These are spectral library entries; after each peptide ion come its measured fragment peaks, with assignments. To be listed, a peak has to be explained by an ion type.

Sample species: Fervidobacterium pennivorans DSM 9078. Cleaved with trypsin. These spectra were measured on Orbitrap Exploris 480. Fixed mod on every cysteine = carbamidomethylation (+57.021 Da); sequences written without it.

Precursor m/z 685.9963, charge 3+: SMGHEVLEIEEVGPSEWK
129.102	193	y1-H2O
147.113	144	y1
215.138	135	internal LE-CO
241.082	111	internal EE-H2O
243.135	192	internal LE
259.092	155	internal EE
323.664	98	y5 2+
333.192	340	y2
372.177	114	internal EIE
413.160	99	b4
542.206	194	b5
641.270	305	b6
646.319	381	y5
703.340	999	y6
754.352	269	b7
802.409	367	y7
883.397	885	b8
996.478	282	b9
1060.494	173	y9
1125.518	219	b10
1254.567	174	b11
Assignment confidence: confident, 99%

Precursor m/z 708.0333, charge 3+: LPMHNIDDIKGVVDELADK
129.102	999	y1-H2O
130.087	117	y1-NH3
147.113	205	y1
183.149	115	a2
211.144	131	b2
262.139	143	y2
333.177	114	y3
446.261	71	y4
537.294	185	y10 2+
575.302	75	y5
593.838	78	y11 2+
670.339	160	y18 3+
690.324	104	y6
789.398	221	y7
822.421	92	y15 2+
890.957	141	y16 2+
936.422	423	b8
945.488	602	y9
956.477	132	y17 2+
1049.511	162	b9
1073.585	97	y10
Assignment confidence: confident, 99%

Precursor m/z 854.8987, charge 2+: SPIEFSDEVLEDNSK
129.102	486	y1-H2O
147.113	268	y1
157.097	832	a2
183.149	443	internal PI-CO
185.092	999	b2
211.144	239	internal PI
234.145	160	y2
243.134	210	internal IE
280.165	317	b3-H2O
298.176	562	b3
340.187	321	internal PIE
348.188	292	y3
399.223	148	a4
427.219	785	b4
463.214	413	y4
574.285	162	b5
592.257	458	y5
705.340	595	y6
804.409	255	y7
933.451	298	y8
1048.479	312	y9
1135.510	905	y10
1282.578	888	y11
1393.615	228	y12-H2O
1411.622	756	y12
1524.702	234	y13
Assignment confidence: confident, 99%

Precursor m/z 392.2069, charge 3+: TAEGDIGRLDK
129.102	399	y1-H2O
130.086	229	y1-NH3
145.097	999	a2
147.113	285	y1
155.081	85	b2-H2O
173.092	522	b2
201.087	140	internal AE
284.088	94	internal EGD-H2O
302.097	64	internal EGD
351.218	186	y6 2+
408.732	58	y7 2+
437.242	136	y8 2+
442.240	98	internal DIGR
492.758	207	y9-H2O 2+
501.764	88	y9 2+
537.285	70	y10 2+
570.335	68	y5-H2O
571.324	64	y5-NH3
588.345	396	y5
701.430	188	y6
816.456	87	y7
873.478	264	y8
Assignment confidence: confident, 99%

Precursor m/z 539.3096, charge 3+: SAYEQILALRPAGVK
129.102	340	y1-H2O
130.086	112	y1-NH3
131.081	438	a2
136.076	999	immonium Y
147.113	215	y1
157.133	225	internal LA-CO
159.076	157	b2
185.129	128	internal LA
240.098	64	internal EQ-H2O
258.109	87	internal EQ
265.119	128	internal YE-CO
293.113	101	internal YE
421.171	82	internal YEQ
574.865	87	y11-NH3 2+
583.378	65	y11 2+
638.892	67	y12-H2O 2+
647.897	103	y12 2+
729.432	77	y13 2+
740.483	67	y7
811.515	195	y8
924.601	261	y9
1037.679	109	y10
Assignment confidence: confident, 99%